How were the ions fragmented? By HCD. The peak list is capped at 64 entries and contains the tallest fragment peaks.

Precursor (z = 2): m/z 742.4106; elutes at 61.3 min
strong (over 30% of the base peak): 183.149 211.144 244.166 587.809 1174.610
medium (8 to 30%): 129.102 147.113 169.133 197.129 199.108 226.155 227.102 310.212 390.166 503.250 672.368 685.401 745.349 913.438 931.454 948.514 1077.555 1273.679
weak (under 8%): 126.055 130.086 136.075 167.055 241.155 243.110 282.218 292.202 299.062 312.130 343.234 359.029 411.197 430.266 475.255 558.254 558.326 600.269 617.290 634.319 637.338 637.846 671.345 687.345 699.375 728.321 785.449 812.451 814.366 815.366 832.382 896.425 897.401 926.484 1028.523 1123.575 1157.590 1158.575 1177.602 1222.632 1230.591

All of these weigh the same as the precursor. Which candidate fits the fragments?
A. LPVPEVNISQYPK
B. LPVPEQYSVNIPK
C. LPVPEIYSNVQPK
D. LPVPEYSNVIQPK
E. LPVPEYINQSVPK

Select E (LPVPEYINQSVPK).

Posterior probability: 0.99
Fragment ions:
y1-H2O	129.102
y1-NH3	130.086
imm. Y	136.075
y1	147.113
int PV-CO	169.133
a2	183.149
int PV	197.129
int PE-CO	199.108
b2	211.144
y2-H2O	226.155
int PE	227.102
int NQ	243.110
y2	244.166
a3	282.218
b3-H2O	292.202
b3	310.212
y3	343.234
int PEY	390.166
y4	430.266
int PEYI	503.250
y5	558.326
y10 2+	587.809
int PEYIN	617.290
y11 2+	637.338
y6	672.368
b6	699.375
int PEYINQ	745.349
y7	785.449
b7	812.451
y8	948.514
y9	1077.555
b10-H2O	1123.575
y10-NH3	1157.590
y10	1174.610
y11	1273.679